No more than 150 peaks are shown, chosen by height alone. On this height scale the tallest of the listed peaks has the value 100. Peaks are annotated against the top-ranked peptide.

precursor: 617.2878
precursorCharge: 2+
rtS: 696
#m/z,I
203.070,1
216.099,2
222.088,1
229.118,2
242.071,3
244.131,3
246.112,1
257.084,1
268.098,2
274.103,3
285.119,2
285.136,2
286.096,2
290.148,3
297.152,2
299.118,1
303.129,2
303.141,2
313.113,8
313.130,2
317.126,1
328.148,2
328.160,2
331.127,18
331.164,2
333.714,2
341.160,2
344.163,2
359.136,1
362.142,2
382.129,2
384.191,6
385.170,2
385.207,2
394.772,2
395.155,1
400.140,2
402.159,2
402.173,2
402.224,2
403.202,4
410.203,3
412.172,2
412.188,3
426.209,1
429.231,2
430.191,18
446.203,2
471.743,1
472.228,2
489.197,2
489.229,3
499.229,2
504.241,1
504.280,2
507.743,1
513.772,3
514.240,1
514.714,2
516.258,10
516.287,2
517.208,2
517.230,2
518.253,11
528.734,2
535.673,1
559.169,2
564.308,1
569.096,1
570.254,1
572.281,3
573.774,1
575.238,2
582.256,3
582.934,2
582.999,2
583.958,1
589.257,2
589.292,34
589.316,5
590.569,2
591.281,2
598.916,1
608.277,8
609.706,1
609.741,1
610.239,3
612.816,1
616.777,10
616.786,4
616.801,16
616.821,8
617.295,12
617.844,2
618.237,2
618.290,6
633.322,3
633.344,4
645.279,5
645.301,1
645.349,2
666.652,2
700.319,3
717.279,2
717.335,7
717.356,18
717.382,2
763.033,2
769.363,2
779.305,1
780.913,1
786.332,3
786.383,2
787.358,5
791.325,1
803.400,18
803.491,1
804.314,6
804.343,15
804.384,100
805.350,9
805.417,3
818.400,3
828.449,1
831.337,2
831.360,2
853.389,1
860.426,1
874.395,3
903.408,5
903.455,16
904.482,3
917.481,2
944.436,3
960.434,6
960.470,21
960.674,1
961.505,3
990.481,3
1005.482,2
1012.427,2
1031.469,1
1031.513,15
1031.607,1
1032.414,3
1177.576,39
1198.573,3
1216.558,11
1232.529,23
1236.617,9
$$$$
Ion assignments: y7+ at 804.384, y5+ at 589.292, y9+ at 960.470, y6+ at 717.356, b4+ at 331.127, b5+ at 430.191, y8+ at 903.455, y10+ at 1031.513, y4+ at 518.253, y10++ at 516.258, p-H2O++ at 608.277, b4-H2O+ at 313.113, y7-NH3+ at 787.358, b7+ at 645.279, b5-H2O+ at 412.188, y6-NH3+ at 700.319, a6+ at 489.229, GVS internal at 244.131, y2+ at 290.148, b3+ at 274.103, b10+ at 944.436, y7-H2O+ at 786.383, SQAD internal at 402.159, a4+ at 303.129, SQ internal at 216.099, b6+ at 517.230, y9-NH3++ at 472.228, DI internal at 229.118, b9+ at 831.337, a3+ at 246.112, b2+ at 203.070, y9-H2O++ at 471.743, y10-NH3++ at 507.743, y11++ at 573.774
Ranked matches:
* SDAGVSQADIDR	99%
Elemental formula: C48H80N16O22
Calculated monoisotopic mass: 1232.5633 Da
Explained intensity: 45%
Backbone bonds with an ion: 10 of 11
Precursor neutral mass: 1232.561 Da
Stretches of unproven order: D11-R12

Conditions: The proteins were cleaved with trypsin. Recorded with CID fragmentation (instrument: autoflex).